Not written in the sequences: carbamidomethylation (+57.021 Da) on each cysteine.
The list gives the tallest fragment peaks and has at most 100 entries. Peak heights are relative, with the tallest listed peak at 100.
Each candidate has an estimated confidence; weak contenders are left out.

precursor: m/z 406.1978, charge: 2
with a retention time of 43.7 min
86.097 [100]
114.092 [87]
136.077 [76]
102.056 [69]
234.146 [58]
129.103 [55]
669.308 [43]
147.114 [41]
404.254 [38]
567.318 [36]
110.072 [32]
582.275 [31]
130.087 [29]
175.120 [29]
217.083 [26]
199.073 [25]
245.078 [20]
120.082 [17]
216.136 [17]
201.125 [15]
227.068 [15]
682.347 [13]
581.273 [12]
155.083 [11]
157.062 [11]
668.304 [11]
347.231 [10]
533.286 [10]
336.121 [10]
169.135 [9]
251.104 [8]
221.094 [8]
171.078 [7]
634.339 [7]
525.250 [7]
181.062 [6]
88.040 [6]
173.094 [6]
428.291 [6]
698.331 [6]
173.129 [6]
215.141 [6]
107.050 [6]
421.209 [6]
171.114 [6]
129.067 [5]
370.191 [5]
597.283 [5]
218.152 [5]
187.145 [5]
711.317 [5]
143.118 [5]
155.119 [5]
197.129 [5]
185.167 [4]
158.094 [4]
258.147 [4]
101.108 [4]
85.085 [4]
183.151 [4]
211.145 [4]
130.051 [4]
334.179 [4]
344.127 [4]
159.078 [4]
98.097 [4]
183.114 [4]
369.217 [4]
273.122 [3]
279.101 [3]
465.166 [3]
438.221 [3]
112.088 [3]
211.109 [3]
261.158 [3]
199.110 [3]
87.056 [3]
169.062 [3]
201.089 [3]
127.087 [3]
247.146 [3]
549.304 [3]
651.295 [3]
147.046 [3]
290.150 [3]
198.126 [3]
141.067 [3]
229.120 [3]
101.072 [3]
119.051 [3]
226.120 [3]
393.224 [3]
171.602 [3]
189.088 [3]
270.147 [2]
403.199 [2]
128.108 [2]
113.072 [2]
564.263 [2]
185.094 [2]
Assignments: 147.114: y1, 234.146: y2, 347.231: y3, 404.254: y4, 567.318: y5, 682.347: y6, 130.051: b1, 245.078: b2, 465.166: b4, 129.103: y1-H2O, 130.087: y1-NH3, 216.136: y2-H2O, 549.304: y5-H2O, 227.068: b2-H2O, 102.056: a1, 217.083: a2, 143.118: GL-CO internal, 171.114: GL internal, 173.129: LS-CO internal, 183.114: LS-H2O internal, 201.125: LS internal, 221.094: YG internal, 251.104: DY-CO internal, 258.147: GLS internal, 279.101: DY internal, 334.179: YGL internal, 336.121: DYG internal, 421.209: YGLS internal, 86.097: imm(L/I), 88.040: imm(D), 101.108: imm(K), 136.077: imm(Y)
Possible sequences:
1. [+42.0106]-SDYGLSK (strong)
Elemental formula: C35H54N8O14 | Theoretical neutral mass: 810.3759 Da | Precursor mass error: +6.3 ppm | Bond coverage: 6 of 6 | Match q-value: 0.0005 | Order taken from the database: none

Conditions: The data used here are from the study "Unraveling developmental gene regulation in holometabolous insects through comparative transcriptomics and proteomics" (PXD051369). The sample was prepared from Bombyx mori. Sample details: material: whole animal; time: egg, freshly laid (white); stage: egg. The protease here was trypsin. The spectra come from Orbitrap Exploris 480, and fragmentation was by HCD.